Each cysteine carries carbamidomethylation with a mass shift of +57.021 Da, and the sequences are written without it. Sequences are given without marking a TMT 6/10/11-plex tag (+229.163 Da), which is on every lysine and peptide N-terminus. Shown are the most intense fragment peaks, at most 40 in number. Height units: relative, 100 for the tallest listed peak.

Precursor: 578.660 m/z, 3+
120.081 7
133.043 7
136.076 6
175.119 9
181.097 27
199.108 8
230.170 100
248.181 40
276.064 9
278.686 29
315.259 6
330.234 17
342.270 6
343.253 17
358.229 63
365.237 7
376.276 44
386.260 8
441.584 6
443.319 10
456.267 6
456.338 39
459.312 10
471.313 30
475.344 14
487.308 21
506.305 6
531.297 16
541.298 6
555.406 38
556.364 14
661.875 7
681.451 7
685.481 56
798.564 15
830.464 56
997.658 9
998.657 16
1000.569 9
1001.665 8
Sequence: LLVCDLGNPM[Oxidation]K
Confidence: 0.99
PTMs: oxidation on M10 | Monoisotopic mass: 1732.9621 Da | Matched intensity: 42% | Bond coverage: 6 of 10 | Observed mass: 1732.958 Da | Order not shown by the fragments: C4-D5, L6-G7, N8-M10
Interpreted peaks: 376.276 [y1 +K] | 343.253 [b1 +L] | 456.338 [b2 +L] | 555.406 [b3 +V] | 830.464 [b5 +CD] | 1000.569 [b7 +LG] | 459.312 [y2-CH4SO] | 556.364 [y3-CH4SO] | 315.259 [a1] | 133.043 [Imm-C(cam)] | 230.170 [cleaved tag]

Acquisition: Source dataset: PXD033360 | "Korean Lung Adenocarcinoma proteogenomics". The material is from Homo sapiens. Conditions of this sample: material: lung tissue; clinical group: never-smoker lung adenocarcinoma without EGFR or ALK alteration; extract: tryptic peptides, high-pH reversed-phase fraction, global proteome; fraction: 24. The proteins had been digested by trypsin. Measured on Q Exactive (HCD).